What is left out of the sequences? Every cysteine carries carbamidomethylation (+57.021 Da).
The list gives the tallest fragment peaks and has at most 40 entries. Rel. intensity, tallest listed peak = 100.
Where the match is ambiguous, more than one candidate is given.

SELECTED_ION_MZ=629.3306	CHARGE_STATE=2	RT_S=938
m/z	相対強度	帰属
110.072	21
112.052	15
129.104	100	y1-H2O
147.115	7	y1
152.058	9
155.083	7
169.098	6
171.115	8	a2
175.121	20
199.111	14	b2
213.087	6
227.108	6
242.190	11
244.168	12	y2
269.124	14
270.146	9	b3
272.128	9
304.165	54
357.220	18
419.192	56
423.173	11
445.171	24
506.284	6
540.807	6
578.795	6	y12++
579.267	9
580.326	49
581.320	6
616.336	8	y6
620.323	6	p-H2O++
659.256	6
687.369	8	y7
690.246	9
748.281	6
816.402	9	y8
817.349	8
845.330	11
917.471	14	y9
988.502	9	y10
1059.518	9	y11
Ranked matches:
- TPAATEAPSSTPK	0.99
Calculated mass: 1256.6248 Da | Precursor error: +17.3 ppm | Intensity explained: 35% | Bond coverage: 9 of 12 | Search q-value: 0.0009 | Organism: Homo sapiens | Cleavage: one end was not made by the enzyme

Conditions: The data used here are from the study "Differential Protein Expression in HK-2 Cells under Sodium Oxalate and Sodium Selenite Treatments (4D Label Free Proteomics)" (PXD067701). Species: Homo sapiens. Sample details: strain: HK-2; material: cells; treatment: sodium oxalate. The peptides result from digestion with trypsin. The instrument in this experiment was Q Exactive; ions were fragmented by HCD.